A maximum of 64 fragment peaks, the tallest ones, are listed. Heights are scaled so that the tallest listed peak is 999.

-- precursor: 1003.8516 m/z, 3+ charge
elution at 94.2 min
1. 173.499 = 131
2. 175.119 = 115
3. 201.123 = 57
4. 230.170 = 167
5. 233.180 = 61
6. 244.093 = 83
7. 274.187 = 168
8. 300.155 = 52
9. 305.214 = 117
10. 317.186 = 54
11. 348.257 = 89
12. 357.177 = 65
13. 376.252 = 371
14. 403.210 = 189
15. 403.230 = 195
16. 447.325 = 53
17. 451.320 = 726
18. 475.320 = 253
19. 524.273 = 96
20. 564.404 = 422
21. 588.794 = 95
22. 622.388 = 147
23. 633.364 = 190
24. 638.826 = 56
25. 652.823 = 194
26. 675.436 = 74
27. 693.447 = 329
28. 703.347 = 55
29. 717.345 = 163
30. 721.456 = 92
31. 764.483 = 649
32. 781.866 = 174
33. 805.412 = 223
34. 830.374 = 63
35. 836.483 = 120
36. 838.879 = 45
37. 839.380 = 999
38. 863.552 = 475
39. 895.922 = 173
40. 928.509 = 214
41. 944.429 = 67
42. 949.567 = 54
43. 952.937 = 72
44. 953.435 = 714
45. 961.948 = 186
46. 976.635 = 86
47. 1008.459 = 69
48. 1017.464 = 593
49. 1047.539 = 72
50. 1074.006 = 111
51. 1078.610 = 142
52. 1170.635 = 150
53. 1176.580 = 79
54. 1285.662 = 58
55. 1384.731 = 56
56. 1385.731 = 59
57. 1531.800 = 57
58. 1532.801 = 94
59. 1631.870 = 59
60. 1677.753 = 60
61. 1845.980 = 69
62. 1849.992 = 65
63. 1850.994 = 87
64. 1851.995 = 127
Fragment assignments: 451.320 y1 | 564.404 y2 | 693.447 y3 | 764.483 y4 | 863.552 y5 | 976.635 y6 | 633.364 b3 | 317.186 b3++ | 805.412 b5 | 403.210 b5++ | 1047.539 b7 | 524.273 b7++ | 1176.580 b8 | 588.794 b8++ | 652.823 b9++ | 717.345 b10++ | 781.866 b11++ | 1677.753 b12 | 839.380 b12++ | 895.922 b13++ | 953.435 b14++ | 1017.464 b15++ | 1074.006 b16++ | 675.436 y3-H2O | 830.374 b12-H2O++ | 944.429 b14-H2O++ | 1008.459 b15-H2O++ | 244.093 DQ internal | 300.155 VAE internal | 357.177 IDQ internal | 305.214 intact tag
Call: [TMTpro]-RGDGDLEEQEEDIDQIVAEIK[TMTpro] (confident, 99%)
Calculated monoisotopic mass: 3008.5435 Da | Precursor mass error: -3.5 ppm | From protein: Amyloid-beta A4 precursor protein-binding family A member 2 (Apba2, O35431) | Organism: Rattus norvegicus | Neutral mass: 3008.533 Da
Likely also present: [TMTpro]-AVFVDLEPTVIDEVR (2+, m/z 1003.56): 175.119 y1 | 274.187 y2 | 403.230 y3 | 475.320 b2 | 622.388 b3 | 721.456 b4 | 836.483 b5 | 928.509 y8 | 949.567 b6 | 1078.610 b7 | 1170.635 y10 | 1285.662 y11 | 1384.731 y12 | 1531.800 y13

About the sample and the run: Taxon: Rattus norvegicus. Sample conditions: material: whole brain. Protein cleavage by trypsin. The mass spectrometer used was Orbitrap Fusion, with HCD as the fragmentation method.